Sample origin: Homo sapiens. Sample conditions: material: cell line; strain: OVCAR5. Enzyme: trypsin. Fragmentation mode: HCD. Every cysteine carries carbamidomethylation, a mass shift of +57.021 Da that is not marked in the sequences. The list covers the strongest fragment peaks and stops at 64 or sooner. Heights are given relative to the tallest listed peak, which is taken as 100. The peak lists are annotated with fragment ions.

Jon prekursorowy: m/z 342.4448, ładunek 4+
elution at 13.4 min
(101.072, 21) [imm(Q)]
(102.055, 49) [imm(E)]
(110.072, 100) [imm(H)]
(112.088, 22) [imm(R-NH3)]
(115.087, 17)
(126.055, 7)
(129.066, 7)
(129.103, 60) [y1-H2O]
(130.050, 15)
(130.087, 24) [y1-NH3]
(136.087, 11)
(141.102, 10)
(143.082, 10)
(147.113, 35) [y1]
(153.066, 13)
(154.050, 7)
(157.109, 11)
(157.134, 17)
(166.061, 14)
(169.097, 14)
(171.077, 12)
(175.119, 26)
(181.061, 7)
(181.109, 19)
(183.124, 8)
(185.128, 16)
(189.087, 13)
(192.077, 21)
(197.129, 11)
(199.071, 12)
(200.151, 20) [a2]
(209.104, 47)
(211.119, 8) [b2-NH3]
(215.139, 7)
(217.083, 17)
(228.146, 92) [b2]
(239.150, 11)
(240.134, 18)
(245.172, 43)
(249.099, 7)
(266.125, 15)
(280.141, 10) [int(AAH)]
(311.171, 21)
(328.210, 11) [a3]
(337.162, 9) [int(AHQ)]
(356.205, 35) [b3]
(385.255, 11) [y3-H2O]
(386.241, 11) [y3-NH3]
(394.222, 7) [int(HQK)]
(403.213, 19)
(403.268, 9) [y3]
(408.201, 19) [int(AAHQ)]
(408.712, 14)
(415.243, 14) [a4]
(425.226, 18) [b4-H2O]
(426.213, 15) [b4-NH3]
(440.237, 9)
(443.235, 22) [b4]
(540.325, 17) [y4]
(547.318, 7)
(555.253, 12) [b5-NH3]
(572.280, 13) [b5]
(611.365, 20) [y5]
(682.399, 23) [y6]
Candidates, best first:
- RAQSELAAHQKK	secure
Calculated mass: 1365.7477 Da | Precursor error: +1.8 ppm | From protein: Proteasome subunit alpha type-1 (PSMA1, P25786) | Location: 51-62 | Observed mass: 1365.750 Da | Order not fixed by the main ion series: R1-A2, Q10-K11